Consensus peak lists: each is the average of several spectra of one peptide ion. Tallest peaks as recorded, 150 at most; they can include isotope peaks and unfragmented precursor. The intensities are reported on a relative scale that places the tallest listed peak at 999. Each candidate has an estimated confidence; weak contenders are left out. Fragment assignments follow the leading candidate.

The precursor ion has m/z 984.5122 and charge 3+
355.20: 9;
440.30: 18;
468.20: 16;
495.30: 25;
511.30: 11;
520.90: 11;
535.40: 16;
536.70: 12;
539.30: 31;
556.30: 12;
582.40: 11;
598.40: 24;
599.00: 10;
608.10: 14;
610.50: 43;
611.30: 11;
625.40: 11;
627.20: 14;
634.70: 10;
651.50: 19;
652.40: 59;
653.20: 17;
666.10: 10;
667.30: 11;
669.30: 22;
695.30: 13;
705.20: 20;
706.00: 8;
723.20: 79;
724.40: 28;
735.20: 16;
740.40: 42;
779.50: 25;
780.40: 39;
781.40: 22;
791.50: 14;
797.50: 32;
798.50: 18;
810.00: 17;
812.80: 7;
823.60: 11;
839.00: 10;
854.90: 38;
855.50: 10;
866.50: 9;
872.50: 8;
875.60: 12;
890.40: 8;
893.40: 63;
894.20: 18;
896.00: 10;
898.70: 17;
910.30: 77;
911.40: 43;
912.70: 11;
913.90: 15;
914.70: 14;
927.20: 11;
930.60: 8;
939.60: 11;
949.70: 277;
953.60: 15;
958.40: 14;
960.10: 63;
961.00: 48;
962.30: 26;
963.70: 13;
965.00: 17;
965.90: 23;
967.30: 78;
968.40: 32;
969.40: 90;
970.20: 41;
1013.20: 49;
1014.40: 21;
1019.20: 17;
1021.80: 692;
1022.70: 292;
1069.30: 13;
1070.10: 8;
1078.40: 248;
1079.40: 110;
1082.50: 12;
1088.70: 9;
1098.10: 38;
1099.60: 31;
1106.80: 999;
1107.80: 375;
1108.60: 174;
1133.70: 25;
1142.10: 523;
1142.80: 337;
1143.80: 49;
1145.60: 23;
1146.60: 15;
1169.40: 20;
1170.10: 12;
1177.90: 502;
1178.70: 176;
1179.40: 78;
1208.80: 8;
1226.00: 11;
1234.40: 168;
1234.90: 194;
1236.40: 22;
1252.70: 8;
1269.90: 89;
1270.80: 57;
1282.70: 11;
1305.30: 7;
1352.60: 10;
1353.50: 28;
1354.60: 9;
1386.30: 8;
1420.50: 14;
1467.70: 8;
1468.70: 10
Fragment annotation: b6 at 598.40, b7 at 669.30, b8 at 740.40, b9-NH3 at 780.40, b9-NH3 isotope at 781.40, b9 at 797.50, b9 isotope at 798.50, b10-NH3 at 893.40, b10 at 910.30, b10 isotope at 911.40, y19++ at 1021.80, y20++ at 1078.40, y21++ at 1106.80, y22++ at 1142.10, y11 at 1145.60, y11 isotope at 1146.60, y23++ at 1177.90, y24++ at 1234.40, y25++ at 1269.90
Putative peptide: LDNAALAAGISPNYINAHGKPQSISAETK, probable
Explained intensity: 49%
Bond coverage: 8 of 28
Protein match: 4-alpha-glucanotransferase (malQ, P15977)

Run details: This sample is of Escherichia coli origin. The fragments were produced by CID. Expect fragment mass errors of up to 0.5 m/z.